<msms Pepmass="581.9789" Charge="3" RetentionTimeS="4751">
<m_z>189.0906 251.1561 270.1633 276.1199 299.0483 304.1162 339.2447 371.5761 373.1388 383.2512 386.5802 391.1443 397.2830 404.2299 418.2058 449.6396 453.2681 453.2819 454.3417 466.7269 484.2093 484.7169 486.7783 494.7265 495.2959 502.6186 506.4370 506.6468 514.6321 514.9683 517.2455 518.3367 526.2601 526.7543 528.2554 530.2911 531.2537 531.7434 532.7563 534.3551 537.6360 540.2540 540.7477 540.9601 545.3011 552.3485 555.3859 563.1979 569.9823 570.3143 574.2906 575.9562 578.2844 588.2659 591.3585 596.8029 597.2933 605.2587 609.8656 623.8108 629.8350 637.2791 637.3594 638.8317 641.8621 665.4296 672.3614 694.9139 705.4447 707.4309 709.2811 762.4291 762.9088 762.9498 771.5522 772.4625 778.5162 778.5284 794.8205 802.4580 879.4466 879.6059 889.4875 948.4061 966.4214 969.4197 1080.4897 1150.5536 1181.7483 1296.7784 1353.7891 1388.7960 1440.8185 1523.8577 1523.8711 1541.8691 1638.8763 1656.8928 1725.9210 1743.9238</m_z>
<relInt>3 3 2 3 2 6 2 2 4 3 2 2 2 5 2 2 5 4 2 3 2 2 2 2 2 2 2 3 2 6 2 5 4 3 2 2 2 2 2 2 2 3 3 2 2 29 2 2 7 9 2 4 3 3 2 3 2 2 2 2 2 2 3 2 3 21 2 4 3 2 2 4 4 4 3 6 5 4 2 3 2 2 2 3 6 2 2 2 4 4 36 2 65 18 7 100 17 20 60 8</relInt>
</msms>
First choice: SDTSGDFQKLLVALLH
Estimated confidence: 0.99
Modifications: none; Elemental formula: C78H126N20O25; Monoisotopic mass: 1742.9203 Da; Precursor mass error: -3.1 ppm; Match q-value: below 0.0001; Order not shown by the fragments: F7-K9, A13-H16
Labelled peaks:
| m/z | ion |
|---|---|
| 1541.87 | y14 |
| 1440.82 | y13 |
| 1353.79 | y12 |
| 552.35 | y5 |
| 665.43 | y6 |
| 1656.89 | y15 |
| 1523.86 | y14-H2O |
| 1638.88 | y15-H2O |
| 1743.92 | precursor |
| 304.12 | b3 |
| 966.42 | b9 |
| 778.52 | y7 |
| 404.23 | internal FQK |
| 1296.78 | y11 |
| 373.14 | b4-H2O |
| 1181.75 | y10 |
| 453.28 | y4 |
| 762.43 | y14-H2O^2 |
| 948.41 | b9-H2O |
| 276.12 | a3 |
| 596.80 | b11^2 |
| 540.25 | b10^2 |
| 531.25 | b10-H2O^2 |
| 391.14 | b4 |
| 454.34 | internal KLLV |
| 397.28 | internal LLVA |
| 531.74 | b10-NH3^2 |
| 563.20 | b6 |

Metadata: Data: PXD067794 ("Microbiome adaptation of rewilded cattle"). The biological material was derived from Bos taurus. Proteins were digested with trypsin. Acquisition instrument: timsTOF Pro.